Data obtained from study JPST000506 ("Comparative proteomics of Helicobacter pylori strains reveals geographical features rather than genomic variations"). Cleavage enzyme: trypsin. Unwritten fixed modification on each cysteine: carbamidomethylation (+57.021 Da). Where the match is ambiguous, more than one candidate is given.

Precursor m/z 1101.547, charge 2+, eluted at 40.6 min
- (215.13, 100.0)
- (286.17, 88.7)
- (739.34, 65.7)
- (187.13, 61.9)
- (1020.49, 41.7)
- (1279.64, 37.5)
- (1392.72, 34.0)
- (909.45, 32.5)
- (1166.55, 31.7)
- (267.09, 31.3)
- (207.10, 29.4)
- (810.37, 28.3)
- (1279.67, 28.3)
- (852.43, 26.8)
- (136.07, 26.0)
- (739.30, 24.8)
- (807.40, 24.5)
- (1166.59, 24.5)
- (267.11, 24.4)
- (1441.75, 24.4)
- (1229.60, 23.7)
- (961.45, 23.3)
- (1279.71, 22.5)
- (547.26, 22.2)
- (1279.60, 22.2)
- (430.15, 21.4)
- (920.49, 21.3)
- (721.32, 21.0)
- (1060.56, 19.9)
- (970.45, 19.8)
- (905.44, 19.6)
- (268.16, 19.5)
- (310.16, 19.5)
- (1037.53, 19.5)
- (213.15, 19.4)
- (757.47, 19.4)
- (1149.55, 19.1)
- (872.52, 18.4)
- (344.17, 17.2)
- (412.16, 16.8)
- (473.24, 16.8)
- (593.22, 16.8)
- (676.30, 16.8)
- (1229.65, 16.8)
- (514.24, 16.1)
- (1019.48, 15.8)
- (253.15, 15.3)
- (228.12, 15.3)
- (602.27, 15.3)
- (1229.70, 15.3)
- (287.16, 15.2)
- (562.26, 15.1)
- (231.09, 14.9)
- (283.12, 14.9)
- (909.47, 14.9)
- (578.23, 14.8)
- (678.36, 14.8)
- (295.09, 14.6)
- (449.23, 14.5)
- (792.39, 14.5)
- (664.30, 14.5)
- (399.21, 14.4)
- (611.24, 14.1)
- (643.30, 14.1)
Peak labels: 739.34 is y5, 1020.49 is y8-NH3, 1279.64 is y10, 1392.72 is y11, 909.45 is y7, 1166.55 is y9, 810.37 is b7, 852.43 is y6, 905.44 is b8-H2O, 473.24 is y3, 562.26 is b5-H2O, 792.39 is b14-NH3 2+
First choice: TLAYMTEIIEQGIHEYYK
Certainty: 50%
Runners-up: TLAYMTELIEQGIHEYYK [40%]
The sequence fits with Ile and with Leu.
Observed mass: 2201.079 Da